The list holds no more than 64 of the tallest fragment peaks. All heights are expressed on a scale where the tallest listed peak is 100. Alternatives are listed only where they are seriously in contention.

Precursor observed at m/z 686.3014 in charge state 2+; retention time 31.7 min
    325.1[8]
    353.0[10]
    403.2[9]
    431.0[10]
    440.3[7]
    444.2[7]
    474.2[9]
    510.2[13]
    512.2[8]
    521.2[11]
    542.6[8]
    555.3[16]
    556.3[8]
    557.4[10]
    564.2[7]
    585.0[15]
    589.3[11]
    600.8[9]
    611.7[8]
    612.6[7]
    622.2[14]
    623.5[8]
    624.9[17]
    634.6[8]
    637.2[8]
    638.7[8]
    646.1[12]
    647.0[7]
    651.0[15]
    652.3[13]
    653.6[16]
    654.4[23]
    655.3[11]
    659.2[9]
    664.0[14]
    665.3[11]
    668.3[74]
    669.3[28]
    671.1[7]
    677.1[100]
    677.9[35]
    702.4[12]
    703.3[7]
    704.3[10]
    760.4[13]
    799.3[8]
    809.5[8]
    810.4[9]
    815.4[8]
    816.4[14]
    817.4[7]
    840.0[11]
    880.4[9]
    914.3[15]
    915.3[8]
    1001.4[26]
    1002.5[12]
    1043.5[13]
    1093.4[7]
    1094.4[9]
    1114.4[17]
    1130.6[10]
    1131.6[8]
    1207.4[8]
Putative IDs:
1. EQLSDM[+15.9949]MM[+15.9949]INK [probable]
2. EQLSDMM[+15.9949]M[+15.9949]INK [outside chance]
Same sequence; the site is what is uncertain.
Modifications: oxidation on M6 and oxidation on M8
Formula: C54H94N14O21S3
Monoisotopic mass: 1370.5880 Da
Precursor mass error: +0.2 ppm
Intensity explained: 31%
Bonds covered: 6 of 10
Residues the ladder does not order: E1-Q2, M8-K11
Ions assigned, taking the likeliest candidate:
| m/z | ion |
|---|---|
| 353.0 | b3-18 |
| 440.3 | b4-18 |
| 521.2 | y4 |
| 555.3 | b5-18 |
| 652.3 | y5 |
| 677.1 | p-18(2+) |
| 799.3 | y6 |
| 914.3 | y7 |
| 915.3 | y7 M+1 |
| 1001.4 | y8 |
| 1002.5 | y8 M+1 |
| 1093.4 | b9-18 |
| 1094.4 | b9-17 |
| 1114.4 | y9 |
| 1207.4 | b10-18 |

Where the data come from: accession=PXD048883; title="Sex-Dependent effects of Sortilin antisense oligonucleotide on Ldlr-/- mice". Species sampled: Mus musculus. Experimental condition: material: aortic arch; genotype: Ldlr knockout; medium: high-fat diet; time: 15 weeks of treatment; treatment: control antisense oligonucleotide (ASO-CT). The digestion used trypsin. Spectra were recorded on Orbitrap Fusion Lumos using CID fragmentation. Low-resolution MS/MS; allow 0.5 m/z on fragment masses.